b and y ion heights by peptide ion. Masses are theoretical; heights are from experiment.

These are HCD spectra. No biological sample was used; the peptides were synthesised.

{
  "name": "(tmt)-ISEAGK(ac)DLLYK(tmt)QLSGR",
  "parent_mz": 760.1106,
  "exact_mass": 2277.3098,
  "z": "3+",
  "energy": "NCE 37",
  "peaks": [[175.12, 120, "y1"], [232.14, 50, "y2"], [319.17, 100, "y3"], [343.25, 340, "b1"], [429.25, 40, "b6^2"], [430.29, 130, "b2"], [432.26, 80, "y4"], [459.29, 40, "y6^2"], [486.76, 90, "b7^2"], [540.82, 80, "y7^2"], [543.31, 50, "b8^2"], [559.33, 250, "b3"], [560.32, 140, "y5"], [597.36, 70, "y8^2"], [630.37, 180, "b4"], [653.91, 999, "y9^2"], [687.39, 100, "b5"], [711.42, 100, "y10^2"], [824.98, 120, "y12^2"], [857.49, 90, "b6"], [860.01, 100, "b11^2"], [860.50, 260, "y13^2"], [917.57, 110, "y6"], [924.04, 110, "b12^2"], [925.02, 90, "y14^2"], [968.54, 450, "y15^2"], [972.52, 619, "b7"], [980.58, 50, "b13^2"], [1052.61, 180, "b15^2"], [1080.64, 140, "y7"], [1085.60, 130, "b8"], [1193.72, 90, "y8"], [1198.69, 50, "b9"], [1306.80, 50, "y9"]]
}

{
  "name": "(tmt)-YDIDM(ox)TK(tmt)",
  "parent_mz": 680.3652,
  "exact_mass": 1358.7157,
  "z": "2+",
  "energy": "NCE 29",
  "peaks": [[376.28, 240, "y1"], [393.23, 280, "b1"], [477.32, 100, "y2"], [508.26, 789, "b2"], [621.34, 150, "b3"], [624.36, 569, "y3"], [736.37, 999, "b4"], [739.39, 130, "y4"], [852.47, 340, "y5"], [883.41, 70, "b5"], [967.50, 190, "y6"], [984.45, 30, "b6"]]
}

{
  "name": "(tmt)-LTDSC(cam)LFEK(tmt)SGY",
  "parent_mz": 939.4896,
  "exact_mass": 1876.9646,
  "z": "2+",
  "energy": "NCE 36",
  "peaks": [[343.25, 390, "b1"], [444.30, 150, "b2"], [559.33, 999, "b3"], [646.36, 170, "b4"], [683.39, 490, "y4"], [776.93, 250, "b9^2"], [806.39, 460, "b5"], [812.44, 320, "y5"], [820.44, 160, "b10^2"], [848.95, 110, "b11^2"], [919.48, 420, "b6"], [959.50, 370, "y6"], [1066.54, 350, "b7"], [1072.59, 160, "y7"], [1195.59, 380, "b8"], [1232.62, 120, "y8"], [1319.65, 430, "y9"], [1434.68, 140, "y10"], [1535.72, 250, "y11"]]
}

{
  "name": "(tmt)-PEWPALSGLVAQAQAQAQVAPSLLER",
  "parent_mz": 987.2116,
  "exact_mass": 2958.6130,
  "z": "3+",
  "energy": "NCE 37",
  "peaks": [[175.12, 579, "y1"], [417.25, 180, "y3"], [456.27, 390, "b2"], [642.34, 529, "b3"], [714.41, 999, "y6"], [785.45, 949, "y7"], [810.43, 669, "b5"], [884.52, 400, "y8"], [923.52, 500, "b6"], [1010.55, 140, "b7"], [1012.58, 340, "y9"], [1067.57, 749, "b8"], [1083.62, 380, "y10"], [1180.66, 509, "b9"], [1211.67, 320, "y11"], [1279.72, 310, "b10"], [1282.71, 230, "y12"], [1350.76, 200, "b11"]]
}

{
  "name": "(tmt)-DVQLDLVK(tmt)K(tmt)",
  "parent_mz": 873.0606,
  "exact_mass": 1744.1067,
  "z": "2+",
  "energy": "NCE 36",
  "peaks": [[345.20, 739, "b1"], [376.28, 390, "y1"], [444.27, 400, "b2"], [473.35, 460, "y4^2"], [530.86, 60, "y5^2"], [572.32, 549, "b3"], [587.40, 50, "y6^2"], [651.43, 90, "y7^2"], [685.41, 420, "b4"], [700.97, 420, "y8^2"], [733.53, 529, "y2"], [800.44, 999, "b5"], [832.60, 250, "y3"], [913.52, 340, "b6"], [945.69, 749, "y4"], [1012.59, 320, "b7"], [1060.71, 390, "y5"], [1173.80, 310, "y6"], [1301.86, 270, "y7"], [1369.85, 180, "b8"], [1400.92, 250, "y8"]]
}

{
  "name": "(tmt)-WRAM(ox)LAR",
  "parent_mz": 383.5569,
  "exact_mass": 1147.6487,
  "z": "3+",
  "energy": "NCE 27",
  "peaks": [[175.12, 839, "y1"], [180.12, 50, "y3^2"], [246.16, 629, "y2"], [253.64, 80, "y4^2"], [286.68, 539, "b2^2"], [289.16, 90, "y5^2"], [322.20, 120, "b3^2"], [359.24, 999, "y3"], [395.72, 230, "b4^2"], [416.25, 240, "b1"], [452.26, 200, "b5^2"], [487.78, 529, "b6^2"], [506.28, 160, "y4"], [577.31, 70, "y5"]]
}

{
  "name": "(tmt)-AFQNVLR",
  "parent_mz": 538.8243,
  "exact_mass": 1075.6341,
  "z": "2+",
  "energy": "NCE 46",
  "peaks": [[175.12, 999, "y1"], [288.20, 40, "y2"], [301.21, 150, "b1"], [387.27, 30, "y3"], [448.28, 180, "b2"], [501.31, 30, "y4"], [576.33, 240, "b3"], [629.37, 20, "y5"], [690.38, 250, "b4"], [776.44, 30, "y6"], [789.45, 30, "b5"]]
}

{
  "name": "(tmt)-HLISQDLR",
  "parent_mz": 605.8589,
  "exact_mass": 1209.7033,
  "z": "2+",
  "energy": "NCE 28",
  "peaks": [[175.12, 91, "y1"], [288.20, 999, "y2"], [367.23, 91, "b1"], [462.26, 45, "b6^2"], [480.31, 91, "b2"], [593.40, 91, "b3"], [731.40, 45, "y6"], [844.49, 91, "y7"], [923.51, 636, "b6"]]
}

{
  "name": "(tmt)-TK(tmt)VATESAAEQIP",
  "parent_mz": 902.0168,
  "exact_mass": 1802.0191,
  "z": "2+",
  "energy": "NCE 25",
  "peaks": [[229.15, 10, "y2"], [623.87, 20, "b8^2"], [659.39, 40, "b9^2"], [723.91, 100, "b10^2"], [787.94, 819, "b11^2"], [844.49, 999, "b12^2"], [1317.78, 10, "b9"], [1446.82, 10, "b10"]]
}

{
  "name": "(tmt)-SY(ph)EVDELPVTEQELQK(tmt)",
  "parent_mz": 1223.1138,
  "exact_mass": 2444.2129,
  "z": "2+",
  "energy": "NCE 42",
  "peaks": [[317.20, 450, "b1"], [376.28, 749, "y1"], [504.33, 330, "y2"], [560.23, 160, "b2"], [617.42, 290, "y3"], [689.27, 519, "b3"], [746.46, 110, "y4"], [788.34, 230, "b4"], [874.52, 80, "y5"], [903.37, 999, "b5"], [1003.56, 50, "y6"], [1032.41, 589, "b6"], [1104.61, 100, "y7"], [1145.50, 190, "b7"], [1300.73, 100, "y9"]]
}

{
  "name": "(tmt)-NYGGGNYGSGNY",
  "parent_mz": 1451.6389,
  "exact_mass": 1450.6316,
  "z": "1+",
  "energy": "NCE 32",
  "peaks": [[344.21, 509, "b1"], [507.28, 390, "b2"], [564.30, 370, "b3"], [621.32, 240, "b4"], [678.34, 290, "b5"], [792.38, 999, "b6"], [955.45, 500, "b7"], [1012.47, 470, "b8"], [1099.50, 380, "b9"], [1156.52, 190, "b10"], [1270.56, 370, "b11"]]
}

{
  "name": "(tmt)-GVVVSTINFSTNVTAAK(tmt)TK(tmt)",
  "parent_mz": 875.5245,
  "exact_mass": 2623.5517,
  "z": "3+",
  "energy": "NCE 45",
  "peaks": [[287.19, 380, "b1"], [376.28, 500, "y1"], [386.26, 839, "b2"], [477.32, 200, "y2"], [485.33, 999, "b3"], [539.36, 60, "y6^2"], [584.40, 609, "b4"], [671.43, 390, "b5"], [772.48, 490, "b6"], [834.58, 80, "y3"], [885.56, 140, "b7"], [905.62, 120, "y4"], [976.66, 90, "y5"], [999.60, 220, "b8"], [1077.70, 160, "y6"]]
}

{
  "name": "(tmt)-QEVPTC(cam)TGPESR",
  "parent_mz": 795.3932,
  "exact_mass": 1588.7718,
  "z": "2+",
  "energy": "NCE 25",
  "peaks": [[175.12, 90, "y1"], [262.15, 579, "y2"], [358.23, 290, "b1"], [487.27, 599, "b2"], [545.27, 70, "y5"], [586.34, 999, "b3"], [646.32, 40, "y6"], [784.44, 70, "b5"], [944.47, 70, "b6"], [1004.45, 999, "y9"], [1045.52, 110, "b7"], [1102.54, 100, "b8"], [1103.52, 350, "y10"], [1232.56, 240, "y11"], [1328.64, 440, "b10"], [1415.67, 80, "b11"]]
}